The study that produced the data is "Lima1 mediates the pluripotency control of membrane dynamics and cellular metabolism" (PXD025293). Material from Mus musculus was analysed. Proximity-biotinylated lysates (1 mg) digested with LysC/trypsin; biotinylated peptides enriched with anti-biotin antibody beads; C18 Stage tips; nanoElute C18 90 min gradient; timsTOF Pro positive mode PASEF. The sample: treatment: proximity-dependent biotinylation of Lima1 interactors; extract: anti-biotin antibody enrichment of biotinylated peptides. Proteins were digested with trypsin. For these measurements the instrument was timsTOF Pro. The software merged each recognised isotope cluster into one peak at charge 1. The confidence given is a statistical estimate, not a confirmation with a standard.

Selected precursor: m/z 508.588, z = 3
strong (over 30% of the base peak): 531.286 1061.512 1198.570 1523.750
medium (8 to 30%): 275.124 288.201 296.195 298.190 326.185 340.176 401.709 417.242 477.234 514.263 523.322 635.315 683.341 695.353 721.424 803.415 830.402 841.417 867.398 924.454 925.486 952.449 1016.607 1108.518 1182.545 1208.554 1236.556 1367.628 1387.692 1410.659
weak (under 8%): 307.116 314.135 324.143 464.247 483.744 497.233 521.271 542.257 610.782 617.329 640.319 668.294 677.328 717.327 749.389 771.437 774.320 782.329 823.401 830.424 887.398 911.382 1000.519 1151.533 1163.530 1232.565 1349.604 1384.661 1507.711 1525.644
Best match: IWYHT(-h2o)FYNELR [fairly confident, 90%]
Theoretical neutral mass: 1522.7357 Da; Matched intensity: 36%; Cleavages seen: 8 of 10; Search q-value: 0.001; Source protein: Beta-actin-like protein 2 (Actbl2, Q8BFZ3); Observed mass: 1522.742 Da
Annotated peaks: 288.20 = y2 | 417.24 = y3 | 497.23 = b7++ | 514.26 = y4-NH3 | 531.29 = y4 | 677.33 = y5-NH3 | 683.34 = b5 | 823.40 = y6-H2O | 830.40 = b6 | 841.42 = y6 | 924.45 = y7 | 1061.51 = y8 | 1208.55 = a9 | 1236.56 = b9 | 1410.66 = y10